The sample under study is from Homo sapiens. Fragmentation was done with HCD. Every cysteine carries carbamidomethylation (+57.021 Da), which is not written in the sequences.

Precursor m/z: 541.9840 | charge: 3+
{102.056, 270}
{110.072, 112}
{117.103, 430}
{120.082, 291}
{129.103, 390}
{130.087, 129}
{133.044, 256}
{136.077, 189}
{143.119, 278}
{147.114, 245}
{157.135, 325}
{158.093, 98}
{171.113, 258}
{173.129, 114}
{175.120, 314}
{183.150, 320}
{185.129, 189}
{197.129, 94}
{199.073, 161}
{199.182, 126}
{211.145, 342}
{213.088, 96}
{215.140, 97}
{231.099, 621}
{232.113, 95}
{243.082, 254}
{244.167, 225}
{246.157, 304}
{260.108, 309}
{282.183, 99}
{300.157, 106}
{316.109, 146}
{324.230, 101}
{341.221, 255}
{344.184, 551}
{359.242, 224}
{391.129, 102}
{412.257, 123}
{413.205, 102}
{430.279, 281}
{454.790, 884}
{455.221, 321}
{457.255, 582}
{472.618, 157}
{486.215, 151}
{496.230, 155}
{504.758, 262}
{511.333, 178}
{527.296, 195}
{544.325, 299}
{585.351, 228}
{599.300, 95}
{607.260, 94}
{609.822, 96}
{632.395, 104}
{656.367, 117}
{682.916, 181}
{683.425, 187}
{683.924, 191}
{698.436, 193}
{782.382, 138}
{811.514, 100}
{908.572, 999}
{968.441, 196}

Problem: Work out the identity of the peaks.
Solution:
- y(8), 908.572
- y(8) 2+, 454.790
- y(4), 457.255
- int(TEL), 344.184
- y(1), 175.120
- b(2), 260.108
- imm(E), 102.056
- imm(C(cam)), 133.044
- y(5), 585.351
- y(6), 698.436
- y(12) 2+, 682.916
- y(9) 2+, 511.333
- y(11) 2+, 632.395
- int(CTE), 391.129
- int(LLP), 324.230
- y(7), 811.514
- y(1)-NH3, 158.093
- a(2), 232.113

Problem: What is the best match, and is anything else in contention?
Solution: VCTELLPLIKPQGR
Confidence: 0.99

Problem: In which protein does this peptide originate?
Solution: Carbonyl reductase [NADPH] 1 (CBR1, P16152), residues 121 to 134.

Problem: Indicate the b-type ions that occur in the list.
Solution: b2.

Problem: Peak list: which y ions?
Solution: y1, y4, y5, y6, y7, y8, y9, y11 and y12.